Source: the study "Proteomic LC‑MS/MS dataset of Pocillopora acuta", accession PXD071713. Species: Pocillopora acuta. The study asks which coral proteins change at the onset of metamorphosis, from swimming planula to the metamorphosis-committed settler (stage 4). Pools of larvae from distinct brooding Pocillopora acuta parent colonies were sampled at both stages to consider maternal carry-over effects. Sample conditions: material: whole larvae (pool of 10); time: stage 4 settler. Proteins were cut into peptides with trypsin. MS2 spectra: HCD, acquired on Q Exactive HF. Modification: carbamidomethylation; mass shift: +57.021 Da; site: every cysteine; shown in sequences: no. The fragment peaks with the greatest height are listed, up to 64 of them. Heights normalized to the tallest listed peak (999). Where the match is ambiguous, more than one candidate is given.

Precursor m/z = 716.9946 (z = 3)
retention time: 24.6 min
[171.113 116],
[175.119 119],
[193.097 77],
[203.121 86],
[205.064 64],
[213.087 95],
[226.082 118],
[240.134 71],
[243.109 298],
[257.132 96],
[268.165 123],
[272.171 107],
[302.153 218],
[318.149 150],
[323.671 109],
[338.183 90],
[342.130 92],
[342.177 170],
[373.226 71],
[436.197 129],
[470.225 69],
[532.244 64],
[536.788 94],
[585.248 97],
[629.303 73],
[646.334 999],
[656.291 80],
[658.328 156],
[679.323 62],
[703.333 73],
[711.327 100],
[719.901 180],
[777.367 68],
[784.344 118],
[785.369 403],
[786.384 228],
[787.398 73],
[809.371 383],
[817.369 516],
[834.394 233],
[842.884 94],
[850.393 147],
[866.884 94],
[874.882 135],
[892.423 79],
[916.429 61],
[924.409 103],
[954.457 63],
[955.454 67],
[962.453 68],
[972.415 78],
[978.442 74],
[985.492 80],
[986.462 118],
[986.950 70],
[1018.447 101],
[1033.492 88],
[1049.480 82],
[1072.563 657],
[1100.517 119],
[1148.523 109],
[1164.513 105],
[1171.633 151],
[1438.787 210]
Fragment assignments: y1 at 175.119, y3 at 436.197, y5 at 646.334, y5++ at 323.671, y6 at 777.367, y7 at 834.394, y8 at 962.453, y9 at 1033.492, y10 at 1148.523, y12++ at 703.333, y14++ at 809.371, y15++ at 866.884, y18++ at 1018.447, b2 at 171.113, b3 at 318.149, b5 at 532.244, y7-NH3 at 817.369, PDE internal at 342.130, PDEK internal at 470.225, PDEKD internal at 585.248, PDEKDA internal at 656.291
Assignment: LGM(+15.99)VDPDEKDAQGMPLTCR
Conf.: 0.95
Also possible: LGMVDPDEKDAQGM(+15.99)PLTCR - 0.05
Localization is not certain.
Calculated mass: 2147.9650 Da
Mass error: -1.4 ppm
Explained intensity: 40%
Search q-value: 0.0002
Protein: Thioredoxin domain-containing protein (pdam_00009060, A0A3M6T9B1)
Residues: 110-128
Neutral mass: 2147.962 Da
Order taken from the database: P6-D7, E8-K9, P15-L16, T17-C18